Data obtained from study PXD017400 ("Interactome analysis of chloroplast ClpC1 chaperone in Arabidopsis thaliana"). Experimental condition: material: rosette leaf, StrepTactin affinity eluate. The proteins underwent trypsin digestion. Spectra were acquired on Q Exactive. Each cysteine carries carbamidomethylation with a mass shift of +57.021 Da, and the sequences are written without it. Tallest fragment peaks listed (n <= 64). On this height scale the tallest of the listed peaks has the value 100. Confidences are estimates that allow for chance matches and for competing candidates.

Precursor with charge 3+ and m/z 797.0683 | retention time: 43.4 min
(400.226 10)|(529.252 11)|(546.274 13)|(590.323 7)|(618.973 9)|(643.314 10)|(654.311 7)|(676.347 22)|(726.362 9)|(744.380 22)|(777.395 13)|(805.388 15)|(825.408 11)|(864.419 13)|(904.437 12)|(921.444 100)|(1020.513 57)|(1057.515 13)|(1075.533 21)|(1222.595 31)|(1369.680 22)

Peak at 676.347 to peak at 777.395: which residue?
Delta = 101.048; match: threonine (T) (residue mass 101.048).

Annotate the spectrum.
| m/z | ion |
|---|---|
| 400.226 | y4 |
| 529.252 | b4-NH3 |
| 546.274 | b4 |
| 676.347 | y6 |
| 726.362 | b6-H2O |
| 744.380 | b6 |
| 777.395 | y7 |
| 864.419 | y8 |
| 921.444 | y9 |
| 1020.513 | y10 |
| 1057.515 | b9-H2O |
| 1075.533 | b9 |
| 1222.595 | b10 |
| 1369.680 | b11 |

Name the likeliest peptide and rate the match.
RNQFPTPFSFFVGSTFEGAPR
Confidence: very high
Lower-ranked matches: none found

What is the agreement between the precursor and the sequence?
The m/z calculates to 797.0623, so the error is +7.5 ppm.

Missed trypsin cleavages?
1 missed: after R1.

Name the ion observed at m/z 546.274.
m/z 546.274, ion b4, the first 4 residues (RNQF), charge 1+.